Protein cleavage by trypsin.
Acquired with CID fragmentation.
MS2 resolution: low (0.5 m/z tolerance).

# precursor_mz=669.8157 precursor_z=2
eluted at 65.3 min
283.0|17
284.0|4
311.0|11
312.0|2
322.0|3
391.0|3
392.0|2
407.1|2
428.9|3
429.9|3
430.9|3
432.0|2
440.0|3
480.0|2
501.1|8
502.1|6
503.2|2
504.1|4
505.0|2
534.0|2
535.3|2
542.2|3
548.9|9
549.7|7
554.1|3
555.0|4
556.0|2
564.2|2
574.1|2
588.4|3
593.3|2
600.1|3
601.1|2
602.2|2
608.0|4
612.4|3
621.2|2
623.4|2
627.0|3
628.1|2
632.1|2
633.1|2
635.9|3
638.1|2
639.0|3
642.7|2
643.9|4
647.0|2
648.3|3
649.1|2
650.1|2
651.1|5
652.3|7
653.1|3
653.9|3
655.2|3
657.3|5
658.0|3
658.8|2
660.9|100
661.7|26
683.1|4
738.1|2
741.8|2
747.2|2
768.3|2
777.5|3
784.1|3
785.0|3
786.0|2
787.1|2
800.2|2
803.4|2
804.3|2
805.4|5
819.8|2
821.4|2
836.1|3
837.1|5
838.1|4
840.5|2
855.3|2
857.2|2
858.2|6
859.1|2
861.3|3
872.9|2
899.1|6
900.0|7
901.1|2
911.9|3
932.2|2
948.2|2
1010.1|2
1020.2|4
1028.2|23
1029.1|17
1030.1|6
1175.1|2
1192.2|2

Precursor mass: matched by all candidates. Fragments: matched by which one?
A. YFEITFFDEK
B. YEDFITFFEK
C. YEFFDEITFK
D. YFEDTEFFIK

Result: D, YFEDTEFFIK.

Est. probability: 0.99
Explained peaks: 283.0 -> a2 | 311.0 -> b2 | 440.0 -> b3 | 554.1 -> y4 | 555.0 -> b4 | 660.9 -> p-H2O++ | 683.1 -> y5 | 784.1 -> y6 | 932.2 -> b7 | 1028.2 -> y8 | 1029.1 -> y8 M+1